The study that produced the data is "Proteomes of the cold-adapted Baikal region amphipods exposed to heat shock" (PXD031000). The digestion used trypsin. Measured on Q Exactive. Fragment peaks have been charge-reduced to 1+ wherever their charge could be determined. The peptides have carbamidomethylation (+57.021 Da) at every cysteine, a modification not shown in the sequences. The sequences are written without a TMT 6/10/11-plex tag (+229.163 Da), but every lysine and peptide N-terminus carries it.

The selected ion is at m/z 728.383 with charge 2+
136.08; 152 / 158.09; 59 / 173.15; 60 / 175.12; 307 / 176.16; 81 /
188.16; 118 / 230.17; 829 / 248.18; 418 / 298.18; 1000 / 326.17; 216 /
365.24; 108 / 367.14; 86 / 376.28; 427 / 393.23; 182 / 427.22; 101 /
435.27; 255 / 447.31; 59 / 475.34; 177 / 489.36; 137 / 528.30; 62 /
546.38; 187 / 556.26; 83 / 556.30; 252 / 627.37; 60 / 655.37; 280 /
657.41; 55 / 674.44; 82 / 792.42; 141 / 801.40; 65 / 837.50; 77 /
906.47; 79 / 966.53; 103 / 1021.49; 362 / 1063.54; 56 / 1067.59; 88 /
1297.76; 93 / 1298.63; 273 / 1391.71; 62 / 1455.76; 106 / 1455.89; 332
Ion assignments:
| m/z | ion |
|---|---|
| 136.08 | immonium Y |
| 158.09 | y1-NH3 |
| 175.12 | y1 |
| 230.17 | whole tag |
| 365.24 | a1 |
| 367.14 | HND internal |
| 393.23 | b1 |
| 435.27 | y3 |
| 528.30 | a2 |
| 556.30 | b2 |
| 627.37 | a3 |
| 655.37 | b3 |
| 792.42 | b4 |
| 801.40 | y6 |
| 906.47 | b5 |
| 1021.49 | b6 |
| 1063.54 | y8 |
| 1455.76 | p |
Ranking: {"YYVHNDIFR": "confident"}
Molecular formula: C66[13C]4H99N16[15N]O17
Calculated mass: 1454.7509 Da
Intensity explained: 45%
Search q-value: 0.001
Neutral mass: 1454.751 Da